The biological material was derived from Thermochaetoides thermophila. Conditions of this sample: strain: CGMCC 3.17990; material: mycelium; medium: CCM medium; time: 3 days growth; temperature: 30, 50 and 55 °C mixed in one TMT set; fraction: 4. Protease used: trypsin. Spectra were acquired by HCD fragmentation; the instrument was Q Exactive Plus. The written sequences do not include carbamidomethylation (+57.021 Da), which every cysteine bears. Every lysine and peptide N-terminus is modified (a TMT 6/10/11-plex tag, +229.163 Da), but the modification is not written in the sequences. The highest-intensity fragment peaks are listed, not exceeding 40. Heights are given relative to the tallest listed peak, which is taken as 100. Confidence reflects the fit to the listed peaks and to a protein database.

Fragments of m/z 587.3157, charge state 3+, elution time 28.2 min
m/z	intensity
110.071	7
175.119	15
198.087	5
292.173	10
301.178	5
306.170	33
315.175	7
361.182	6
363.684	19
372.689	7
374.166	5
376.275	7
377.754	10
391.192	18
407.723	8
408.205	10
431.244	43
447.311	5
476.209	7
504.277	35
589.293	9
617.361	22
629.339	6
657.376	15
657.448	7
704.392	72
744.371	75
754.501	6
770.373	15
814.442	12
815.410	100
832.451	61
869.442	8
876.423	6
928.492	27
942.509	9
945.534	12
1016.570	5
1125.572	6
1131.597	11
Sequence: SNPTDALQSIISER
How sure: 99%
Modifications: only the fixed ones | Calculated monoisotopic mass: 1758.9315 Da | Precursor error: -3.5 ppm | Explained intensity: 71% | Cleavages seen: 10 of 13 | Neutral mass: 1758.925 Da | Residues the ladder does not order: S1-N2, P3-T4, S12-E13
Fragment ions:
110.071	7	unassigned
175.119	15	y1
198.087	5	unassigned
292.173	10	unassigned
301.178	5	unassigned
306.170	33	unassigned
315.175	7	unassigned
361.182	6	unassigned
363.684	19	unassigned
372.689	7	unassigned
374.166	5	y3-NH3
376.275	7	unassigned
377.754	10	unassigned
391.192	18	y3
407.723	8	y7-H2O²⁺
408.205	10	unassigned
431.244	43	b2
447.311	5	unassigned
476.209	7	unassigned
504.277	35	y4
589.293	9	unassigned
617.361	22	y5
629.339	6	b4
657.376	15	unassigned
657.448	7	unassigned
704.392	72	y6
744.371	75	b5
754.501	6	unassigned
770.373	15	unassigned
814.442	12	y7-H2O
815.410	100	b6
832.451	61	y7
869.442	8	unassigned
876.423	6	unassigned
928.492	27	b7
942.509	9	unassigned
945.534	12	y8
1016.570	5	y9
1125.572	6	b9-H2O
1131.597	11	y10
Likely co-fragmented peptide: FFMDVHPPLAK/3 at m/z 587.34, with y1 376.28, y2 447.31, y4 657.45, y5 754.50, b4 770.37, b5 869.44